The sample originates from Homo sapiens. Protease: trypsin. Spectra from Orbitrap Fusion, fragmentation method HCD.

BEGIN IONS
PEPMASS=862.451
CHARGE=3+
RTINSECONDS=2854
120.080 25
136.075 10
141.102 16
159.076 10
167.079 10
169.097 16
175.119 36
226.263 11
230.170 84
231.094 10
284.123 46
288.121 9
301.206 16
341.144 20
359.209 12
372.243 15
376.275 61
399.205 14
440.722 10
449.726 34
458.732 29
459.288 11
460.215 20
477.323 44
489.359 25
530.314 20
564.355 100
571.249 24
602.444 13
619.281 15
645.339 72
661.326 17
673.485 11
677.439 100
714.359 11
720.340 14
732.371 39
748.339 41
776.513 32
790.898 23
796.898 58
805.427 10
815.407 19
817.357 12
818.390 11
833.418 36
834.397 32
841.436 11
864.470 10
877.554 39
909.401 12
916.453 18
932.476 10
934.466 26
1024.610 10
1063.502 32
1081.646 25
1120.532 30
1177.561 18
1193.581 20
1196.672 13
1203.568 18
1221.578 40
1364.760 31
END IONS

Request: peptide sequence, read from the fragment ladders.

For precursor m/z 862.451 and charge 3+: neutral mass 2584.331 Da.

y-ion ladder, read starting at the C-terminus, from H2O plus a proton (19.018):
y1 376.275: +357.257 = K(+229.16)
y2 477.323: +101.048 = T
y3 564.355: +87.032 = S
y4 677.439: +113.084 = L/I
y5 776.513: +99.074 = V
y6 877.554: +101.041 = T
y8 1081.646: +204.092 = a gap (could be F + G, in either order)
y9 1196.672: +115.026 = D
y11 1364.760: +168.088 = a gap (could be A + P, in either order)
Subtracting the last y ion from MH+: 1220.58 = a gap of unknown composition

We read the b series from the N-terminus, starting from a proton (1.007):
b1 301.206: +300.199 = A with the terminal +229.16
b2 372.243: +71.037 = A
b4 530.314: +158.071 = a gap (could be A + S, or G + T, in either order)
b5 645.339: +115.025 = D
b6 732.371: +87.032 = S
b7 833.418: +101.047 = T
b8 934.466: +101.048 = T
b9 1063.502: +129.036 = E
b10 1120.532: +57.030 = G
b11 1221.578: +101.046 = T

These singly charged ions give only part of the sequence: [TMT6plex]-AA[158.071]DSTTEGT[168.088]D[204.092]TVLSTK[TMT6plex]. L stands for leucine or isoleucine, which have the same mass.

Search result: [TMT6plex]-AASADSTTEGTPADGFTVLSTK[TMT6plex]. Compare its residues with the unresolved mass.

158.071: SA, 158.069 by calculation
168.088: PA, 168.090 by calculation
204.092: GF, 204.090 by calculation
Whole peptide: calculated 2584.327 Da, measured 2584.331.

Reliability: 0.99
Fragment ions: 564.36 -> y3+ | 677.44 -> y4+ | 230.17 -> cleaved tag | 645.34 -> b5+ | 376.28 -> y1+ | 284.12 -> PAD internal | 477.32 -> y2+ | 1221.58 -> b11+ | 732.37 -> b6+ | 877.55 -> y6+ | 833.42 -> b7+ | 776.51 -> y5+ | 1063.50 -> b9+ | 1364.76 -> y11+ | 1120.53 -> b10+ | 934.47 -> b8+ | 1081.65 -> y8+ | 120.08 -> F immonium | 1193.58 -> a11+ | 341.14 -> PADG internal | 530.31 -> b4+ | 815.41 -> b7-H2O+ | 1203.57 -> b11-H2O+ | 916.45 -> b8-H2O+ | 169.10 -> PA internal | 301.21 -> b1+ | 141.10 -> PA-CO internal | 372.24 -> b2+ | 1196.67 -> y9+ | 714.36 -> b6-H2O+ | 159.08 -> AS internal | 805.43 -> a7+ | 288.12 -> TEG internal